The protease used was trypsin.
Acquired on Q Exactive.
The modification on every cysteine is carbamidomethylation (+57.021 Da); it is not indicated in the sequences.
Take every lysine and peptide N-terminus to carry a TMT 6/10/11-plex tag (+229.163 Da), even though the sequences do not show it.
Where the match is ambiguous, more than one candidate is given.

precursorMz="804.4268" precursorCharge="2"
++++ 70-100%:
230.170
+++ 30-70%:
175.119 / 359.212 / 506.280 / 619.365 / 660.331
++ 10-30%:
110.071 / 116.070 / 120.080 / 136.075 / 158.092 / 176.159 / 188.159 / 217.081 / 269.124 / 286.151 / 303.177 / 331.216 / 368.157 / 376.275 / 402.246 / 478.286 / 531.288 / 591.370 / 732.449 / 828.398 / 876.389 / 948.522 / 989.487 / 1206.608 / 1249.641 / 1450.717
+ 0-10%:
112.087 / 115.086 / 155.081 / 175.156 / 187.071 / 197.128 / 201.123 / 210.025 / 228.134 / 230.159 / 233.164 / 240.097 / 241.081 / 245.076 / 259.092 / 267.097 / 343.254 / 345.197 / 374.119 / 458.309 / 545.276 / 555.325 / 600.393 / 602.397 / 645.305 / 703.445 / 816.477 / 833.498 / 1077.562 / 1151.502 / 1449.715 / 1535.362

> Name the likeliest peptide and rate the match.
EFILTDEEVQR
Match confidence: 0.99

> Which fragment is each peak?
  112.09 imm. R-NH3
  120.08 imm. F
  158.09 y1-NH3
  175.12 y1
  217.08 internal TD
  228.13 internal VQ
  230.17 whole tag
  241.08 internal EE-H2O
  245.08 internal DE
  259.09 internal EE
  286.15 y2-NH3
  303.18 y2
  331.22 a1
  359.21 b1
  374.12 internal DEE
  402.25 y3
  478.29 a2
  506.28 b2
  531.29 y4
  591.37 a3
  619.37 b3
  660.33 y5
  732.45 b4
  833.50 b5
  948.52 b6
  989.49 y8
  1077.56 b7
  1206.61 b8
  1249.64 y10

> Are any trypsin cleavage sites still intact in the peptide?
It has none.

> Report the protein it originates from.
Vitamin D3 receptor (VDR, P11473), residues 92 to 102.